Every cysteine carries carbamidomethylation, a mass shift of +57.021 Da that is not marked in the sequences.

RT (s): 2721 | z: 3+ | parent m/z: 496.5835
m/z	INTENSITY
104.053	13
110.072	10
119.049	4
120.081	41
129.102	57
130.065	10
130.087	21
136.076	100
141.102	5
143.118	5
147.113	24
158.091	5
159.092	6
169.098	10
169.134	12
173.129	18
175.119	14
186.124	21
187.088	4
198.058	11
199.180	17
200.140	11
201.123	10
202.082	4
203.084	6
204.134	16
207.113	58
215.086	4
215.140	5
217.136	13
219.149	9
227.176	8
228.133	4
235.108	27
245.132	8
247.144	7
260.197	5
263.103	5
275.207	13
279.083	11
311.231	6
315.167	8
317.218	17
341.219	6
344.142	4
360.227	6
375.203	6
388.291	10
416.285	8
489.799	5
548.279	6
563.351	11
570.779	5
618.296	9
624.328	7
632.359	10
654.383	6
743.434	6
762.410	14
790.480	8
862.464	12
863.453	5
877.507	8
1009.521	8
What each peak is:
y1: 147.113
y2: 275.207
y3: 388.291
y5: 632.359
y7: 862.464
y8: 1009.521
y9++: 570.779
b2: 235.108
y1-H2O: 129.102
y1-NH3: 130.087
a2: 207.113
int VED: 344.142
Imm-M: 104.053
Imm-Y: 136.076
Assignment: AYLMM[Oxidation]MVEDIKK
Reliability: 70%
Lower-ranked matches: AYLM[Oxidation]MMVEDIKK, 15%; AYLMMM[Oxidation]VEDIKK, 10%
The site of the modification is ambiguous.
Precursor neutral mass: 1486.729 Da
Probably co-isolated: LSNIFVIGK (2+, m/z 495.80): b2 201.123, y2 204.134, b3 315.167, y3 317.218, y4 416.285, y7 790.480

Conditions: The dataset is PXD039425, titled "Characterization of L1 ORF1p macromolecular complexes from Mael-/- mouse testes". Sample origin: Mus musculus. Conditions of this sample: strain: C57BL/6; material: testis extract; genotype: Mael knockout; time: 3 months of age; treatment: anti-ORF1p immunoprecipitation; rnase treatment: RNase A, T1 and I. Enzyme: trypsin. The instrument in this experiment was Q Exactive; ions were fragmented by HCD.